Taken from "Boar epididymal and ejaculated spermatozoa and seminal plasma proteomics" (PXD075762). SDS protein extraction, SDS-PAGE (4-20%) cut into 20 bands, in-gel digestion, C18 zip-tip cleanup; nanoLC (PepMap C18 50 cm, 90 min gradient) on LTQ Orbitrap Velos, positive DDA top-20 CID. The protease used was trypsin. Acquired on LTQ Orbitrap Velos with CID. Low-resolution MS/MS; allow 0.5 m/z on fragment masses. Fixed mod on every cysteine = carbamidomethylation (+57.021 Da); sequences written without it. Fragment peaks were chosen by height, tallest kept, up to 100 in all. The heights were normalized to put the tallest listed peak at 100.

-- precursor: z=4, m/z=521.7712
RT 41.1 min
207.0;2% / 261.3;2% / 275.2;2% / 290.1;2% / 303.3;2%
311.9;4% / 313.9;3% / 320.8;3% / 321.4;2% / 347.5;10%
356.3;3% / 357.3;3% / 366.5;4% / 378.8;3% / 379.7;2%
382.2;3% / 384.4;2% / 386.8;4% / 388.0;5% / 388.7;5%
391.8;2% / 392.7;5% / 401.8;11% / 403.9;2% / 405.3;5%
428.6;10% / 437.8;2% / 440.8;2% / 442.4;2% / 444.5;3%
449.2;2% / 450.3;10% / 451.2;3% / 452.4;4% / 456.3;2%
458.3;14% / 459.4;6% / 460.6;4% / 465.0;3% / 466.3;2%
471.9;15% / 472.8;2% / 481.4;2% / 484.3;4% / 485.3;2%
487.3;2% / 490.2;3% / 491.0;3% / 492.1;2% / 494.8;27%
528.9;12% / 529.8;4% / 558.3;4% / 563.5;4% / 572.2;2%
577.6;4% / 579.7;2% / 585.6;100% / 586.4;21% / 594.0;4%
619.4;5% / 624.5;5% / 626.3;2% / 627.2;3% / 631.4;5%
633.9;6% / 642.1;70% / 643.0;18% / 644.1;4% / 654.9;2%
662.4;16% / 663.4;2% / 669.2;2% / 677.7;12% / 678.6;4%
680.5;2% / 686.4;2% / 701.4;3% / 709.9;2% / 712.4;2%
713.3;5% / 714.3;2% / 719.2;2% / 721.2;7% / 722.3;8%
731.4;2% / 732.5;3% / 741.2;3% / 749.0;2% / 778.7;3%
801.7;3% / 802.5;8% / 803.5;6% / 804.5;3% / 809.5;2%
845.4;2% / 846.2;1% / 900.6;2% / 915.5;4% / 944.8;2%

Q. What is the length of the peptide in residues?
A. The peptide is 18 residues long.

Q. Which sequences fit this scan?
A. {"CHVSCSALLNPNLKETIK": "99%"}

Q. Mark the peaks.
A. 585.6 = y10++, 642.1 = y11++, 471.9 = y8++, 458.3 = b8++, 677.7 = y12++ or b12++, 528.9 = y9++, 401.8 = b7++, 428.6 = y11+++, 802.5 = b7, 484.3 = b4, 915.5 = b8, 485.3 = b4 isotope

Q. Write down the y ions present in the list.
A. y8, y9, y10 and y11.

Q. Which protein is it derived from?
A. Lysozyme like 4 (LYZL4, A0A8D1GZ77), residues 91 to 108.

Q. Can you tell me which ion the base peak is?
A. That's y10++ at m/z 585.6, in other words the last 10 residues (LNPNLKETIK), charge 2+.

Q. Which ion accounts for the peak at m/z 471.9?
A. m/z 471.9, ion y8++, the last 8 residues (PNLKETIK), charge 2+.